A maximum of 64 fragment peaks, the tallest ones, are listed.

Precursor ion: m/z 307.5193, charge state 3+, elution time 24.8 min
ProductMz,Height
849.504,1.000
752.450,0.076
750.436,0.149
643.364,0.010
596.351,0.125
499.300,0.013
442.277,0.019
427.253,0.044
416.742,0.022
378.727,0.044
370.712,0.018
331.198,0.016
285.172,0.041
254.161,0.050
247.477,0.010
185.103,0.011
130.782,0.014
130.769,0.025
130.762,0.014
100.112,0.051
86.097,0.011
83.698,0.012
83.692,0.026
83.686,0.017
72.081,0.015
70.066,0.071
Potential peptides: {"APRPGPRAV": "confident, 99%"}
Modified residues: none; Precursor mass error: +1.0 ppm; Explained intensity: 73%; Backbone bonds with an ion: 5 of 8; Precursor neutral mass: 919.536 Da; Residues whose order the peaks leave open: P6-V9
Annotation: {"immonium P": 70.066, "immonium V": 72.081, "int. PR": 254.161, "y8-NH3 2+": 416.742, "y4": 442.277, "y5": 499.300, "y6": 596.351, "y7": 752.450, "y8": 849.504}

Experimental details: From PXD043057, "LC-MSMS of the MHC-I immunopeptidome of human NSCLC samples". The sample was sourced from Homo sapiens. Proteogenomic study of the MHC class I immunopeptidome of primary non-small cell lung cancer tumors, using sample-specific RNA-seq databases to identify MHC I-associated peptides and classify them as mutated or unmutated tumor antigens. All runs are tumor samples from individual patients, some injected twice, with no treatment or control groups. Conditions of this sample: material: lung tumor tissue; clinical group: non-small cell lung carcinoma; extract: MHC class I immunoprecipitation (W6/32), eluted peptides. Proteolytic digestion was not part of the sample preparation. Mass spectrometer: orbitrap.